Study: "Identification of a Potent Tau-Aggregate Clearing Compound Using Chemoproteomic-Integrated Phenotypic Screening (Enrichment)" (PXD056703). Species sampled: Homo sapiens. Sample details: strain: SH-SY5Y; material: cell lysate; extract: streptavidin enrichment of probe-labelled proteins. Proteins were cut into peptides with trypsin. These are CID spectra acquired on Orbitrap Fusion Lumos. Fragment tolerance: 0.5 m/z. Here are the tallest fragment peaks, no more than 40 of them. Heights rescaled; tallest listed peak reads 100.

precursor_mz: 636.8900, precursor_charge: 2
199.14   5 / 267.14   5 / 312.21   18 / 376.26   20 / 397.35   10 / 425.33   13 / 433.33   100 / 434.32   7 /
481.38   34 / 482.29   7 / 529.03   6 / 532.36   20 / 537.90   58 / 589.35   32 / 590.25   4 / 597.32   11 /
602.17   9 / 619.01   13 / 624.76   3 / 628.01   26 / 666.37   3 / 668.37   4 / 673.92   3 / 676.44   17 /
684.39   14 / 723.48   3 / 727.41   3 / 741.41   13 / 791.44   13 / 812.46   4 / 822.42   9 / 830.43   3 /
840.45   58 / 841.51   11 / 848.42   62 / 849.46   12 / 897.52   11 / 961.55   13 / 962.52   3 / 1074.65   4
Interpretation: VVLIGDSGVGK[TMT6plex]
Certainty: 99%
Runners-up: nothing close
Modified residues: a TMT 6/10/11-plex tag on K11; Formula: C54[13C]4H102N13[15N]O17; Calculated mass: 1271.7652 Da; Share of listed intensity explained: 93%; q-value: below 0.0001; Order taken from the database: none
Peak assignments:
- 199.14: b2
- 312.21: b3
- 376.26: y1
- 397.35: a4
- 425.33: b4
- 433.33: y2
- 434.32: y2 iso1
- 481.38: y8++
- 482.29: b5
- 532.36: y3
- 537.90: y9++
- 589.35: y4
- 590.25: y4 iso1
- 597.32: b6
- 628.01: precursor-H2O++
- 666.37: b7-H2O
- 676.44: y5
- 684.39: b7
- 723.48: b8-H2O
- 741.41: b8
- 791.44: y6
- 812.46: a9
- 822.42: b9-H2O
- 830.43: y7-H2O
- 840.45: b9
- 841.51: b9 iso1
- 848.42: y7
- 849.46: y7 iso1
- 897.52: b10
- 961.55: y8
- 962.52: y8 iso1
- 1074.65: y9